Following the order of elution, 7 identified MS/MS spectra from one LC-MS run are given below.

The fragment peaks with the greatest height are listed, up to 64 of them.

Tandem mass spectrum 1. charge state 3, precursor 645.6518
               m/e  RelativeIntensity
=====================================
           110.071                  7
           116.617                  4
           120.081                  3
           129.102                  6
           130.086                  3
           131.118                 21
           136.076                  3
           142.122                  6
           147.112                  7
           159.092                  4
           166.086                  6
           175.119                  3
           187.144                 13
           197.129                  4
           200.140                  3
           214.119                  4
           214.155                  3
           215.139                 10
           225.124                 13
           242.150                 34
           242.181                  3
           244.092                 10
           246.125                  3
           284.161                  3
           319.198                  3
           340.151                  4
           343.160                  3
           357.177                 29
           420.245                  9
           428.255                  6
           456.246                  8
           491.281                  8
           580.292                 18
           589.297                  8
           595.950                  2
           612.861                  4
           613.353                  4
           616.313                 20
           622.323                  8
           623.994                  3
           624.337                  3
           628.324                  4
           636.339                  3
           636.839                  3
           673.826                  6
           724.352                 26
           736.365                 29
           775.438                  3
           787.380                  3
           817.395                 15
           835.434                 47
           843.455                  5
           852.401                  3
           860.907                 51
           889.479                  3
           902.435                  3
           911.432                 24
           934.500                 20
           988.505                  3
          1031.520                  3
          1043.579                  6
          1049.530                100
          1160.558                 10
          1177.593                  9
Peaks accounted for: 175.119 (y_1), 616.313 (y_10^2+), 673.826 (y_11^2+), 724.352 (y_12^2+), 817.395 (y_13^2+), 860.907 (y_14^2+), 911.432 (y_15^2+), 215.139 (b_2), 589.297 (b_5), 852.401 (y_14-17^2+), 197.129 (b_2-18), 284.161 (b_3-18), 187.144 (a_2), 159.092 (W immonium)
Putative IDs:
1. ITSWTDSRPEQSMIQR 0.99
Probable co-eluting peptide: IQDVVNMATTAK (2+, m/z 645.84): 147.112 (y_1), 242.150 (b_2), 319.198 (y_3), 357.177 (b_3), 420.245 (y_4), 456.246 (b_4), 491.281 (y_5), 622.323 (y_6), 736.365 (y_7), 835.434 (y_8), 934.500 (y_9), 1049.530 (y_10), 1177.593 (y_11)

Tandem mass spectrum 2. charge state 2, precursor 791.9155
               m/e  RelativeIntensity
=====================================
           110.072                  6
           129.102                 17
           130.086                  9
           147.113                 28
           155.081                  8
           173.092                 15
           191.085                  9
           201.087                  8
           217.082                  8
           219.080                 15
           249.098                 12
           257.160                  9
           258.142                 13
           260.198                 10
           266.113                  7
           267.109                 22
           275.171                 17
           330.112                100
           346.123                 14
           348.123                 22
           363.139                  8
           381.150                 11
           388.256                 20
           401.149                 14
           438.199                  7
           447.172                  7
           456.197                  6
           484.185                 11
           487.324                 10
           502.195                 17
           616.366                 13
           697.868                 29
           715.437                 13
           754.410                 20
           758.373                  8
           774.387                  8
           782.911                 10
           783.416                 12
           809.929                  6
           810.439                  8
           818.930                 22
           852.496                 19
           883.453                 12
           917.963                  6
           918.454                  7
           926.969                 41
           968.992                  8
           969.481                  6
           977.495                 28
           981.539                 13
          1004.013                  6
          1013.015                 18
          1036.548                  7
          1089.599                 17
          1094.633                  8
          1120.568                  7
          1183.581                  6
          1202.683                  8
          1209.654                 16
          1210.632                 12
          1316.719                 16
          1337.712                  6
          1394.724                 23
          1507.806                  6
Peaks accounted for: 147.113 (y_1), 260.198 (y_2), 1089.599 (y_9), 1202.683 (y_10), 1316.719 (y_11), 267.109 (b_2), 381.150 (b_3), 456.197 (b_8^2+), 129.102 (y_1-18), 130.086 (y_1-17), 249.098 (b_2-18), 363.139 (b_3-18), 782.911 (p-18^2+), 110.072 (H immonium), 783.416 (p-18^2+ isotope)
Putative IDs:
1. EHNLSNDTWLIIK 0.99
Probable co-eluting peptide: EAM[+15.9949]ATSEELGQDLEHVEVLQK (3+, m/z 791.38): 201.087 (b_2), 275.171 (y_2), 348.123 (b_3), 388.256 (y_3), 487.324 (y_4), 616.366 (y_5), 715.437 (y_6), 852.496 (y_7), 981.539 (y_8), 1209.654 (y_10), 1337.712 (y_11), 1394.724 (y_12), 1507.806 (y_13)

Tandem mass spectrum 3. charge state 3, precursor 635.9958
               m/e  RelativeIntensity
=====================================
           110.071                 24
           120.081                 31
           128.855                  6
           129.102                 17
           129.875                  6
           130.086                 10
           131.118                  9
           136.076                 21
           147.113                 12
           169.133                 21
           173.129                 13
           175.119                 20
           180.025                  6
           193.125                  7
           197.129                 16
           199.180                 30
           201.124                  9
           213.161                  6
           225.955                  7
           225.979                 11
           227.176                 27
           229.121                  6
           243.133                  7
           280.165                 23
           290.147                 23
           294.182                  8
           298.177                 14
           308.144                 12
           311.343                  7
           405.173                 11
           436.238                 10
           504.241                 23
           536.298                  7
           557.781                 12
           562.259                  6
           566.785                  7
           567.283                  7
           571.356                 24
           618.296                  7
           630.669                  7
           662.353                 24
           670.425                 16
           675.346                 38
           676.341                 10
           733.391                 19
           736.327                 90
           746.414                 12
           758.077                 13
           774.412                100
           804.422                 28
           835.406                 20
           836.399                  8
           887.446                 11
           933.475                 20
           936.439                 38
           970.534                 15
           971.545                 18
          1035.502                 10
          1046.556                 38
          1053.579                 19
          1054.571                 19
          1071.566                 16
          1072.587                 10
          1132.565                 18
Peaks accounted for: 175.119 (y_1), 290.147 (y_2), 405.173 (y_3), 504.241 (y_4), 736.327 (y_6), 835.406 (y_7), 936.439 (y_8), 1035.502 (y_9), 1132.565 (y_10), 566.785 (y_10^2+), 562.259 (b_4), 675.346 (b_5), 774.412 (b_6), 436.238 (b_7^2+), 970.534 (b_8), 1071.566 (b_9), 536.298 (b_9^2+), 557.781 (y_10-18^2+), 1053.579 (b_9-18), 1054.571 (b_9-17), 746.414 (a_6), 169.133 (internal VP-28), 173.129 (internal VT-28), 197.129 (internal VP), 201.124 (internal VT), 213.161 (internal IV), 243.133 (internal EI), 280.165 (internal PVT-18), 298.177 (internal PVT), 120.081 (F immonium), 567.283 (y_10^2+ isotope)
Putative IDs:
1. FREEIVPVTVTMVDDR 0.99
Probable co-eluting peptide: LIIEAAPSLMSK (2+, m/z 636.86): 147.113 (y_1), 227.176 (b_2), 662.353 (y_6), 733.391 (y_7), 804.422 (y_8), 933.475 (y_9), 1046.556 (y_10)

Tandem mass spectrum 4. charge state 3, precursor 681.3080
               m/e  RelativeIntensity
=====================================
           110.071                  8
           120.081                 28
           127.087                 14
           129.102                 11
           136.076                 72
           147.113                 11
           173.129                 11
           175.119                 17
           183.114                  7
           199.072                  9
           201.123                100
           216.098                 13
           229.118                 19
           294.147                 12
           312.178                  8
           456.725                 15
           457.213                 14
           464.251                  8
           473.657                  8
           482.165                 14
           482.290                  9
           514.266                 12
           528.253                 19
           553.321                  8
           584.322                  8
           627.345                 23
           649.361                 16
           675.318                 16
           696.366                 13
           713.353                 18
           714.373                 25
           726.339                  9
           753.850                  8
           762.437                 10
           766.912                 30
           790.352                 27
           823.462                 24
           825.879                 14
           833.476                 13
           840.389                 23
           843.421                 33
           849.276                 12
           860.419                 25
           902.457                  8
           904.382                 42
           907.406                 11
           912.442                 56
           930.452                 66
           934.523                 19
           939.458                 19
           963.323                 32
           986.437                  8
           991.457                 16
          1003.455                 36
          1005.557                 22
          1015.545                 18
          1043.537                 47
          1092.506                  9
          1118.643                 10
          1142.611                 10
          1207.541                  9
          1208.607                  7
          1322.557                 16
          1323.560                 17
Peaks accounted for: 175.119 (y_1), 482.290 (y_4), 553.321 (y_5), 713.353 (y_6), 860.419 (y_7), 991.457 (y_8), 1092.506 (y_9), 1207.541 (y_10), 1322.557 (y_11), 753.850 (y_13^2+), 825.879 (y_15^2+), 907.406 (y_16^2+), 229.118 (b_2), 201.123 (a_2), 216.098 (internal GSA), 110.071 (H immonium), 120.081 (F immonium), 136.076 (Y immonium), 1323.560 (y_11 isotope)
Putative IDs:
1. DIYGSALDDTMFC[+57.0215]AGHLR 0.99
Probable co-eluting peptide: M[+15.9949]HDYDGNNLLDGLELATAITHVHR (4+, m/z 681.08): 312.178 (y_2), 762.437 (y_6), 833.476 (y_7), 934.523 (y_8), 963.323 (b_8), 1005.557 (y_9), 1118.643 (y_10)

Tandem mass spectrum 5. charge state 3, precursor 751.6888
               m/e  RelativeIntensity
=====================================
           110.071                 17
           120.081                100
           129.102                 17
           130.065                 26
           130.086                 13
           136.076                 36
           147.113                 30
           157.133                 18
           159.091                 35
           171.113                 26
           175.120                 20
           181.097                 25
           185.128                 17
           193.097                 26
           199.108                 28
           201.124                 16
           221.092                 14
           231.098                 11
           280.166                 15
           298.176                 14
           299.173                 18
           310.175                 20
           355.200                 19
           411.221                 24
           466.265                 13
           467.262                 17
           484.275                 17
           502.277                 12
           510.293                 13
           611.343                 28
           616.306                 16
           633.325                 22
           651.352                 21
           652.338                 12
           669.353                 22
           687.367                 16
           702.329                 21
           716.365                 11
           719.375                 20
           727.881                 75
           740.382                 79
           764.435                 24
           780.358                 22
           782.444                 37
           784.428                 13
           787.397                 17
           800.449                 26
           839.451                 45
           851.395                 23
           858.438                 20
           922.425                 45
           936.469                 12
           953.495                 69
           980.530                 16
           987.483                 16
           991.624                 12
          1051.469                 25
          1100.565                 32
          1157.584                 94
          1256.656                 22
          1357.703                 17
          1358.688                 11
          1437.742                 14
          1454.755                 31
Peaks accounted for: 175.120 (y_1), 633.325 (y_5), 780.358 (y_6), 851.395 (y_7), 922.425 (y_8), 1051.469 (y_9), 185.128 (b_2), 616.306 (y_5-17), 787.397 (y_7-64), 858.438 (y_8-64), 987.483 (y_9-64), 157.133 (a_2), 159.091 (W immonium)
Putative IDs:
1. LASEILM[+15.9949]QNWEAAM[+15.9949]EDLTR 0.90
Probable co-eluting peptide: LGQSVTTIPTVGFNVETVTYK (3+, m/z 752.07): 147.113 (y_1), 171.113 (b_2), 299.173 (b_3), 310.175 (y_2), 510.293 (y_4), 611.343 (y_5), 687.367 (b_7), 740.382 (y_6), 800.449 (b_8), 839.451 (y_7), 953.495 (y_8), 1100.565 (y_9), 1157.584 (y_10), 1256.656 (y_11), 1357.703 (y_12), 1454.755 (y_13)

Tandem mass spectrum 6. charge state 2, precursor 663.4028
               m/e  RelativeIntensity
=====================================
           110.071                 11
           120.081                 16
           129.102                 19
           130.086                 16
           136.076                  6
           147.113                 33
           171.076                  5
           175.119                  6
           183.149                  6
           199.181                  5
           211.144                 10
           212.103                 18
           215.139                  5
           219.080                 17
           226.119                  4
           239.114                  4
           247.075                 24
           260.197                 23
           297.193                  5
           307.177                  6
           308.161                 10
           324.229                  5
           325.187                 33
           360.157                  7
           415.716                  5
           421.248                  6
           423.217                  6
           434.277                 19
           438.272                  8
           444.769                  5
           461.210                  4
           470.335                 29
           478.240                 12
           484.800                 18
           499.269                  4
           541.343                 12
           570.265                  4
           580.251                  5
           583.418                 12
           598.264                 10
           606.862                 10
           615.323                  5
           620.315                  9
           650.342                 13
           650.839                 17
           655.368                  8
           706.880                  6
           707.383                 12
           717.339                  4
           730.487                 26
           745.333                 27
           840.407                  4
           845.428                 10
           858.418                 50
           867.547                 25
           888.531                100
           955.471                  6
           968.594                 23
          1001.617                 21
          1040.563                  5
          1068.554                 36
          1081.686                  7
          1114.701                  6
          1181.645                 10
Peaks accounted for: 175.119 (y_1), 888.531 (y_7), 444.769 (y_7^2+), 1001.617 (y_8), 1114.701 (y_9), 212.103 (b_2), 325.187 (b_3), 438.272 (b_4), 307.177 (b_3-18), 308.161 (b_3-17), 421.248 (b_4-17), 297.193 (a_3), 324.229 (internal PLL), 136.076 (Y immonium)
Putative IDs:
1. NPLLPVQLYLR 0.90
Probable co-eluting peptide: DMLTHFLPIIK (2+, m/z 664.38): 147.113 (y_1), 247.075 (b_2), 260.197 (y_2), 360.157 (b_3), 461.210 (b_4), 470.335 (y_4), 583.418 (y_5), 598.264 (b_5), 730.487 (y_6), 745.333 (b_6), 858.418 (b_7), 867.547 (y_7), 955.471 (b_8), 968.594 (y_8), 1068.554 (b_9), 1181.645 (b_10)

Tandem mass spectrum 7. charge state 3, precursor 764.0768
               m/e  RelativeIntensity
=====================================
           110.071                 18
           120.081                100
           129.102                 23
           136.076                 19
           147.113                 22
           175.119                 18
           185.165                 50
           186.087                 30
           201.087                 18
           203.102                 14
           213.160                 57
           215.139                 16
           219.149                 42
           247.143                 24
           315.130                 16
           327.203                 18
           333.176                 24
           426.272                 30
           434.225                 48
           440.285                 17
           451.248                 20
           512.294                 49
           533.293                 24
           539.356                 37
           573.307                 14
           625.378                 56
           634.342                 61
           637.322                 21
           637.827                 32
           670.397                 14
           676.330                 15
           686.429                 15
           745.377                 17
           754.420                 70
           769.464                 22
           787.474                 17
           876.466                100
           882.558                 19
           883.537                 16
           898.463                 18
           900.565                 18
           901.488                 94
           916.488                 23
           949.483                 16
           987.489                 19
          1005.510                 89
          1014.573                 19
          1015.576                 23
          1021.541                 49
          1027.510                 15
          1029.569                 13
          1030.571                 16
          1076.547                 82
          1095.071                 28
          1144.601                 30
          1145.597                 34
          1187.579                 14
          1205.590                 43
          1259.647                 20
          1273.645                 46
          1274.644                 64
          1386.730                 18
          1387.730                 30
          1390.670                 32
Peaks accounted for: 147.113 (y_1), 333.176 (y_3), 434.225 (y_4), 533.293 (y_5), 634.342 (y_6), 876.466 (y_8), 1005.510 (y_9), 1076.547 (y_10), 1205.590 (y_11), 1390.670 (y_13), 213.160 (b_2), 426.272 (b_4), 539.356 (b_5), 686.429 (b_6), 787.474 (b_7), 129.102 (y_1-18), 745.377 (y_7-18), 1187.579 (y_11-18), 769.464 (b_7-18), 883.537 (b_8-17), 185.165 (a_2), 186.087 (internal GQ), 201.087 (internal EA), 215.139 (internal TI), 315.130 (internal GQE), 327.203 (internal LVN), 440.285 (internal LVNI), 120.081 (F immonium)
Putative IDs:
1. VLVNIFTIGQEAELETVTGEK 0.99
Probable co-eluting peptide: VFTDRPSLLDELFEISHIR (3+, m/z 763.07): 175.119 (y_1), 247.143 (b_2), 512.294 (y_4), 625.378 (y_5), 754.420 (y_6), 901.488 (y_7), 916.488 (b_8), 1014.573 (y_8), 1029.569 (b_9), 1144.601 (b_10), 1273.645 (b_11), 1386.730 (b_12)

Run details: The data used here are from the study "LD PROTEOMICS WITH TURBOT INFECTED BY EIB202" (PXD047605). Sample organism: Scophthalmus maximus. Proteins were proteolysed with trypsin. Tandem mass spectra were obtained on Q Exactive HF by means of HCD fragmentation.